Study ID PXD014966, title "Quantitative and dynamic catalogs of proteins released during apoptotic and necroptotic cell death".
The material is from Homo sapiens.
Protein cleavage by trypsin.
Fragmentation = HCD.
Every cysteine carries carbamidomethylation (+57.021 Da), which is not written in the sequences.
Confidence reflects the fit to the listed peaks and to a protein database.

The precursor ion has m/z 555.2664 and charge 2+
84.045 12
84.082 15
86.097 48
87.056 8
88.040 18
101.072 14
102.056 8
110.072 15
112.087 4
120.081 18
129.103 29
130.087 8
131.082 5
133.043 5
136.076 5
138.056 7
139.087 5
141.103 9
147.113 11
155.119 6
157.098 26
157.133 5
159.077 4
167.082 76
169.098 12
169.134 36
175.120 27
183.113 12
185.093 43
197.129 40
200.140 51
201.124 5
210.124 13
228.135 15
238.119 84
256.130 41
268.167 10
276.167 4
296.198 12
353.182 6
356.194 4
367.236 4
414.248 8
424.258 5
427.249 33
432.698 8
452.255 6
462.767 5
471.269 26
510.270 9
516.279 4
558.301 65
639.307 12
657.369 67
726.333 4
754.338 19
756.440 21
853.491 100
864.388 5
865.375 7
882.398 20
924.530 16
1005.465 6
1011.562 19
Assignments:
84.045 imm(E-H2O)
86.097 imm(L/I)
87.056 a1+
88.040 imm(D)
101.072 imm(Q)
102.056 imm(E)
112.087 imm(R-NH3)
120.081 imm(F)
175.120 y1+
200.140 a2+
210.124 b2-H2O+
228.135 b2+
276.167 y2+
356.194 b3+
432.698 y7-H2O++
510.270 y4+
639.307 y5+
754.338 y6+
864.388 y7-H2O+
865.375 y7-NH3+
882.398 y7+
Possible peptides:
1. NLQDESFTR: 0.90
Modifications: none
Molecular formula: C46H72N14O18
Explained intensity: 26%
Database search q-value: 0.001
Specificity: one end was not made by the enzyme
Order not fixed by the main ion series: N1-L2, S6-F7